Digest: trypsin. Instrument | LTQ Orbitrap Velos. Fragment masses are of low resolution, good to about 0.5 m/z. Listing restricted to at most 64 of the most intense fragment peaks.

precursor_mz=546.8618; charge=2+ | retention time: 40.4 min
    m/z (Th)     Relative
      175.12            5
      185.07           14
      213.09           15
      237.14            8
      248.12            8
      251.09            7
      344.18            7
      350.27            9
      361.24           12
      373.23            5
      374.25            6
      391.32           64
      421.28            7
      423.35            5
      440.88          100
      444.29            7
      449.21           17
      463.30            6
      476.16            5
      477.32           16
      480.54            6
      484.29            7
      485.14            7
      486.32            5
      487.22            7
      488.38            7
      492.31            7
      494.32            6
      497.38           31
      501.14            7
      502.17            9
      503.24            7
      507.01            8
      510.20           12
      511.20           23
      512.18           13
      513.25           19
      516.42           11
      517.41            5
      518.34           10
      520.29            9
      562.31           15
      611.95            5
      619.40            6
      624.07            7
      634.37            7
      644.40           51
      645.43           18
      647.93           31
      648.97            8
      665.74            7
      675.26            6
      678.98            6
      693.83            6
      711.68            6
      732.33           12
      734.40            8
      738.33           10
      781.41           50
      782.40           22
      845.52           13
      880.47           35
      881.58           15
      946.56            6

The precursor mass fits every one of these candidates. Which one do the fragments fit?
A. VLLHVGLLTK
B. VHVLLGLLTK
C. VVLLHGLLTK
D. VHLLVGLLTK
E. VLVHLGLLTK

E, i.e. VLVHLGLLTK. The counts of b and y ions that match are 13 for A, 12 for B, 11 for C, 12 for D and 16 for E.

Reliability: almost certain, 99%
Fragment assignments: 440.88 is y8++; 391.32 is y7++; 644.40 is y6; 781.41 is y7; 880.47 is y8; 497.38 is y9++; 782.40 is y7 13C; 513.25 is y5-H2O; 645.43 is y6 13C; 449.21 is b4; 213.09 is b2; 562.31 is b5; 881.58 is y8 13C; 185.07 is a2; 845.52 is b8; 361.24 is y3; 732.33 is b7; 248.12 is y2; 344.18 is y3-NH3; 421.28 is a4; 619.40 is b6; 946.56 is b9